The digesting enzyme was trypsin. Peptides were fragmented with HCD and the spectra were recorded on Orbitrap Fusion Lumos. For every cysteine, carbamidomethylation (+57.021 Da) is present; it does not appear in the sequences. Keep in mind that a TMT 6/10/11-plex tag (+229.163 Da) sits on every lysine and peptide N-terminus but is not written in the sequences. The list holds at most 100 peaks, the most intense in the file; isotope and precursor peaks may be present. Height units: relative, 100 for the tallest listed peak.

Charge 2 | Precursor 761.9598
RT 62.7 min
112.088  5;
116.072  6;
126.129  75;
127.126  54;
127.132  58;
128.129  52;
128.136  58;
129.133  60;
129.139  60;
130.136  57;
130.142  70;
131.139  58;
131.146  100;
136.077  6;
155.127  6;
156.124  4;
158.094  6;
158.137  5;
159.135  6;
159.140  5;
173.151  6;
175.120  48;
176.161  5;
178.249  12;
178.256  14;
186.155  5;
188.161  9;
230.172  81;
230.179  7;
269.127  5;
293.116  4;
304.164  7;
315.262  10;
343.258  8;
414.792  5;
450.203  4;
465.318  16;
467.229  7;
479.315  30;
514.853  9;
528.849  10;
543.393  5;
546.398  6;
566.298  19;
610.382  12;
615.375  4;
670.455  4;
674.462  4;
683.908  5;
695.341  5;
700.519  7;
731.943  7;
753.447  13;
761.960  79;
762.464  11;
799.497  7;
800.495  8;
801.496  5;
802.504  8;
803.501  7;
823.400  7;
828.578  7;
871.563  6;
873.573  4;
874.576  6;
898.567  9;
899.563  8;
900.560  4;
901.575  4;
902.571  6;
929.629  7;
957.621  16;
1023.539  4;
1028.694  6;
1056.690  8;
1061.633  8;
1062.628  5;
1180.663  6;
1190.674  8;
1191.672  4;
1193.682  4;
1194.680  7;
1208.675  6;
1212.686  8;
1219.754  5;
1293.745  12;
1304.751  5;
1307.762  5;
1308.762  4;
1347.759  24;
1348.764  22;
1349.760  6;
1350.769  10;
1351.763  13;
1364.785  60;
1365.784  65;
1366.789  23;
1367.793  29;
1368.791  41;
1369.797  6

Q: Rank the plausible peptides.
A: LKQEVYER (prob. 99%)

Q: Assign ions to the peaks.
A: reporter ion 131.15; whole tag 230.17; prec++ 761.96; reporter ion 126.13; reporter ion 130.14; reporter ion 129.13; reporter ion 129.14; reporter ion 128.14; reporter ion 131.14; reporter ion 127.13; reporter ion 130.14; reporter ion 127.13; reporter ion 128.13; y_1 175.12; b_4++ 479.32; y_4 566.30; b_4 957.62; prec-NH3++ 753.45; b_6++ 610.38; prec++ M+1 762.46; a_1 315.26; b_5++ 528.85; b_5 1056.69; b_1 343.26; y_3 467.23; b_3 828.58; a_4 929.63; b_2 700.52; y_6 823.40; y_2 304.16; y_1-NH3 158.09; a_5 1028.69; Y immonium 136.08; y_7 1180.66; b_6 1219.75; R-NH3 immonium 112.09; y_5 695.34; int KQE 615.38; y_3-NH3 450.20